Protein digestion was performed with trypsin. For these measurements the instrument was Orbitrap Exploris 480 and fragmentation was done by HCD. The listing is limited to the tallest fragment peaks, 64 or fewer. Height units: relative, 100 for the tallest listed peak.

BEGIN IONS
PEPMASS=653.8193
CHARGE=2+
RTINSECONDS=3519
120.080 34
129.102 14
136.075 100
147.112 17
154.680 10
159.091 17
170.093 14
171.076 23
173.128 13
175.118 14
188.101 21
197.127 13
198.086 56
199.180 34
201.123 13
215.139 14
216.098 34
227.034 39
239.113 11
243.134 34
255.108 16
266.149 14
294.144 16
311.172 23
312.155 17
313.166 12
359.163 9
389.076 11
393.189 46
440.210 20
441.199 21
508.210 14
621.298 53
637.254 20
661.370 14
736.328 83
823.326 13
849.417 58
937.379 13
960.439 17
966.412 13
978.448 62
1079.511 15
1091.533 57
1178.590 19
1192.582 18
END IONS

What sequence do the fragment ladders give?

With a charge of 2+, the precursor at m/z 653.8193 amounts to 1305.624 Da as a neutral molecule.

Beginning at water plus a proton (19.018), read the y ions from the C-terminus:
y1 175.118: +156.100 = R
y3 393.189: +218.071 = a mass that would fit A + M(+15.99), or M + S
y4 508.210: +115.021 = D
y5 621.298: +113.088 = L/I
y6 736.328: +115.030 = D
y7 849.417: +113.089 = L/I
y8 978.448: +129.031 = E
y9 1091.533: +113.085 = L/I
What is left from the last y ion to MH+: 215.10 = a mass that would fit N + T, or Q + S

Together the steps give <215.10>LELDLD<218.071>R, with each open stretch written as its mass. Mass does not tell L from I, so L stands for either.

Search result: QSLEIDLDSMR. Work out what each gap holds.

The gap of 215.10 is QS, calculated 215.091.
The gap of 218.071 is SM, calculated 218.073.
Its calculated mass is 1305.623 Da, and the precursor gives 1305.624.

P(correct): 99%
Peak identities:
- internal SL-CO, 173.128
- y1, 175.118
- a2, 188.101
- b2-H2O, 198.086
- internal SL, 201.123
- internal LE-CO, 215.139
- b2, 216.098
- internal LE, 243.134
- b3-H2O, 311.172
- b3-NH3, 312.155
- y3, 393.189
- b4-H2O, 440.210
- b4-NH3, 441.199
- y4, 508.210
- y5, 621.298
- y6, 736.328
- y7, 849.417
- y8-H2O, 960.439
- y8, 978.448
- y9, 1091.533
- y10, 1178.590